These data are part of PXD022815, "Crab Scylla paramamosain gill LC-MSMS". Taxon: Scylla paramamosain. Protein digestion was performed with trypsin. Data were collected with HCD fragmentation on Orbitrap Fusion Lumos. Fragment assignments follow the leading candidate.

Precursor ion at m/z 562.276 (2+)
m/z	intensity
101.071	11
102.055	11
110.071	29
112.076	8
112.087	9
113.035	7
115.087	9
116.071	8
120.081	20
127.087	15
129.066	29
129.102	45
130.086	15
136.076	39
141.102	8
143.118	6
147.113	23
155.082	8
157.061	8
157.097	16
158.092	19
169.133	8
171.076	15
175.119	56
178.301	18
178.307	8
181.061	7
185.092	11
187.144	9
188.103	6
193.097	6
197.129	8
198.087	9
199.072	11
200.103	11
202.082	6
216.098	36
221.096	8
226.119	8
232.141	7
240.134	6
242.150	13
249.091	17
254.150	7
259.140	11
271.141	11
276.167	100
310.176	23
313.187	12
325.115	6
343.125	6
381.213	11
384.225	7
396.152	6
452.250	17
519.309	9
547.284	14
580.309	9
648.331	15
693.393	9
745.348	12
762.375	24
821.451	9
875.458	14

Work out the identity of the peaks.
y2+ at 276.167; y1+ at 175.119; y7+ at 762.375; y1-NH3+ at 158.092; b2+ at 249.091; y6+ at 648.331; y8+ at 875.458; y5+ at 547.284; y7-NH3+ at 745.348; b2-CH4SO+ at 185.092; y2-NH3+ at 259.140; immonium R-NH3 at 112.087; a2+ at 221.096

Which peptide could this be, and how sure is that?
M[+15.9949]TLNTGVDTR
Certainty: 99%